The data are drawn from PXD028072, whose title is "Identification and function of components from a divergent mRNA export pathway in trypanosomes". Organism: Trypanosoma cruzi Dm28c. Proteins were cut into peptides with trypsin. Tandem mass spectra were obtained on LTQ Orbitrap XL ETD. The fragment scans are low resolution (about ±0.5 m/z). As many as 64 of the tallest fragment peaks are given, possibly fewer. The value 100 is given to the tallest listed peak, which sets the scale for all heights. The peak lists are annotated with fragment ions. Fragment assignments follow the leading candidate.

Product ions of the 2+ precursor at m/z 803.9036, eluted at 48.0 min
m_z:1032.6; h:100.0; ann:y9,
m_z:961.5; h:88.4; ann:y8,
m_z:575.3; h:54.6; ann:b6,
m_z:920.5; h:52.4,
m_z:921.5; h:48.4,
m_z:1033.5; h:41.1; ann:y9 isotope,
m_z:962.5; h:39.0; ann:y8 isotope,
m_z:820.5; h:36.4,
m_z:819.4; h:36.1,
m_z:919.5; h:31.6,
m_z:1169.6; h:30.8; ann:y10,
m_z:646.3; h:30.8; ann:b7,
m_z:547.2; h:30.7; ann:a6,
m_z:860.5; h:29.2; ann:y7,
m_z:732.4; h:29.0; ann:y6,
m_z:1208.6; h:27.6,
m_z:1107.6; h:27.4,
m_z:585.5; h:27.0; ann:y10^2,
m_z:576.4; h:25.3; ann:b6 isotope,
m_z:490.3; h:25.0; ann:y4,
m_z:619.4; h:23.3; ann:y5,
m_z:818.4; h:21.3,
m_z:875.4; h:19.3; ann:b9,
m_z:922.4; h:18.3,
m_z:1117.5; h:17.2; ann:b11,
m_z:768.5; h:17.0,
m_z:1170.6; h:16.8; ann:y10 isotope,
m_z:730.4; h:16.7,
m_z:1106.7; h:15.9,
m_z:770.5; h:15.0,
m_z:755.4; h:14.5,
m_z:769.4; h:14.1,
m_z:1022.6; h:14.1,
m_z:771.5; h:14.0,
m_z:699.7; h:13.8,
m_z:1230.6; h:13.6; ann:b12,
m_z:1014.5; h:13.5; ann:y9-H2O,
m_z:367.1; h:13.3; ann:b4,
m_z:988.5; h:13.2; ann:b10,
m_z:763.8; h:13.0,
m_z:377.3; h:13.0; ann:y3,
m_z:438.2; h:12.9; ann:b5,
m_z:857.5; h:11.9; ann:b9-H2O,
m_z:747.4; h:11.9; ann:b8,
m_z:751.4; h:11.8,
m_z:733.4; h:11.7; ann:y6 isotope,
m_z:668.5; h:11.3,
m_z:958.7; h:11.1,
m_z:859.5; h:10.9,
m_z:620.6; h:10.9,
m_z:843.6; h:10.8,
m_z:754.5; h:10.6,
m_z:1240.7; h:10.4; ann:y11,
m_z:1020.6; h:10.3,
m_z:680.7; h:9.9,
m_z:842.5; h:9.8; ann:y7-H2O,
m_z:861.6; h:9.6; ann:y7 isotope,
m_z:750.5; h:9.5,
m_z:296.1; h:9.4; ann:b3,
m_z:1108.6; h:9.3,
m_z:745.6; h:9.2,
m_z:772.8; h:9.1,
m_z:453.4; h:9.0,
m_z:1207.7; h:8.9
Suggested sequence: (pyro)-QPSAAHATQIEIAMR - 99%
Precursor error: -0.4 ppm | Bond coverage: 10 of 14 | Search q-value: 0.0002 | Source protein: Uncharacterized protein (TCDM_07430, V5AUM8) | Protein positions: 116-130 | Species: Trypanosoma cruzi | Measured neutral mass: 1605.793 Da | Order not shown by the fragments: Q1-S3, A13-R15